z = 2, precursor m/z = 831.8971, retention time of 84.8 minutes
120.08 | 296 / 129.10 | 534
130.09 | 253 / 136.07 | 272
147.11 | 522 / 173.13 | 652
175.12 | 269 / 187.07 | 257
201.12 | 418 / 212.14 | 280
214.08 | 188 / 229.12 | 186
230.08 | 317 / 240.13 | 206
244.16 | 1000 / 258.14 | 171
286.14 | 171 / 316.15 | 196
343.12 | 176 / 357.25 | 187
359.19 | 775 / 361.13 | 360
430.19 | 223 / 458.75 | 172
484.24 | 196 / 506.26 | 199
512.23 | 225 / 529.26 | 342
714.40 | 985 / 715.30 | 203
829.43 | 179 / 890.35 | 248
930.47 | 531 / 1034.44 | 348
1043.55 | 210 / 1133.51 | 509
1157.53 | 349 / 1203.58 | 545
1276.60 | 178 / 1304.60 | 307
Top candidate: SSGEVC(cam)ITDPDLIEK
Posterior probability: 0.99
PTMs: carbamidomethylation on C6
Monoisotopic mass: 1661.7818 Da
Precursor mass error: -1.3 ppm
Intensity explained: 37%
Cleavages seen: 7 of 14
From protein: Ubiquitin-like modifier-activating enzyme 6 (UBA6, A0A671UDF8)
Location: 454-468
Observed mass: 1661.780 Da
Residues the ladder does not order: S1-E4, P10-E14
Fragment assignments: y1-H2O = 129.10, y1-NH3 = 130.09, y1 = 147.11, b3-H2O = 214.08, y2-H2O = 258.14, internal GEV = 286.14, b4-H2O = 343.12, b4 = 361.13, y6 = 714.40, b7-H2O = 715.30, y7 = 829.43, y8 = 930.47, y9 = 1043.55, y10 = 1203.58

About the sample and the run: The sample under study is from Sparus aurata. Sample conditions: material: skin mucus; treatment: hypoxia. Cleavage enzyme: trypsin. Acquired on Q Exactive.